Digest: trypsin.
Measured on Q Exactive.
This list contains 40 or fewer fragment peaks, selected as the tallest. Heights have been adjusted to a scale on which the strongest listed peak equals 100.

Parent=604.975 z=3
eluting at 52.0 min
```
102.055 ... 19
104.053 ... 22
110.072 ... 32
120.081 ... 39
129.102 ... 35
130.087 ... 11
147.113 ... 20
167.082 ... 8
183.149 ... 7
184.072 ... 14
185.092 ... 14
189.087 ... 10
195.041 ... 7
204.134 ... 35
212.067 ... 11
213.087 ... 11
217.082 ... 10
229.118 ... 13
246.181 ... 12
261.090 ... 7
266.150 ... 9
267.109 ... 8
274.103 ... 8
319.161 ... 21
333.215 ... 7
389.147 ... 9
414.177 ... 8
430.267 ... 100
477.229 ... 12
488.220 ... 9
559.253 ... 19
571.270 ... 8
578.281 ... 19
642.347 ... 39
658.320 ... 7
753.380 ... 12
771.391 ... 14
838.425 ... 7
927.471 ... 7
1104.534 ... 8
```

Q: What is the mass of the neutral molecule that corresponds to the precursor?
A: Result 1811.903 Da; calc: (m/z − 1.00728) × 3.

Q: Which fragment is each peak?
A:
y1+ 147.113
y2+ 246.181
y3+ 333.215
y4+ 430.267
y6+ 642.347
y7+ 771.391
y9+ 927.471
b4+ 389.147
b5+ 488.220
b6+ 559.253
b7+ 658.320
y1-H2O+ 129.102
y1-NH3+ 130.087
y7-H2O+ 753.380
internal PS-H2O 167.082
internal PS 185.092
internal PD 213.087
internal EV 229.118
internal ME 261.090
Imm-E 102.055
Imm-M 104.053

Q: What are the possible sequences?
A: AGMEVAVIDGVEPDPSVK
ID confidence: confident
Close rivals: none in contention

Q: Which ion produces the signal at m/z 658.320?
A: m/z 658.320 is due to b7+, that is, the first 7 residues (AGMEVAV), charge 1+.